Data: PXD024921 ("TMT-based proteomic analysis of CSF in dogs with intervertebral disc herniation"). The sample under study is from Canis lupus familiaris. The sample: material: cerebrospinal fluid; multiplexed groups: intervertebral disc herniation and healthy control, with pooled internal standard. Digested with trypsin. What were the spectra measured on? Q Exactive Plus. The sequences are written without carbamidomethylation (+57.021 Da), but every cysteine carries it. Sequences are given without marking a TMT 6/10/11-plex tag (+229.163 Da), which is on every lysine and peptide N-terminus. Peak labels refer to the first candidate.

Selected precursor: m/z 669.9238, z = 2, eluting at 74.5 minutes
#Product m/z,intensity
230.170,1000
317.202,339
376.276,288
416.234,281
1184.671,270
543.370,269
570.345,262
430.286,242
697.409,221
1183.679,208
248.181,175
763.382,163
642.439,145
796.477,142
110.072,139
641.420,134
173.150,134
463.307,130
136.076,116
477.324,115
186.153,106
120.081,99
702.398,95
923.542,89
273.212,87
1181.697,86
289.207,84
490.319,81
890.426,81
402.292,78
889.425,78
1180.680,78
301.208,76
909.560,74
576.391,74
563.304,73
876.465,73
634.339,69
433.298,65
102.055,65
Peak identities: y1+ at 376.28 | y2+ at 477.32 | y4+ at 697.41 | y5+ at 796.48 | y6+ at 909.56 | b1+ at 317.20 | b2+ at 430.29 | b3+ at 543.37 | b4+ at 642.44 | a1+ at 289.21 | a2+ at 402.29 | immonium Y at 136.08 | cleaved tag at 230.17
ID: SLLVGYTK (99%)
PTMs: only the fixed ones
Formula: C57[13C]8H109N11[15N]2O16
Matched intensity: 49%
Backbone bonds with an ion: 6 of 7
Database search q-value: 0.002
Cleavage: one end was not made by the enzyme
Order not fixed by the main ion series: G5-Y6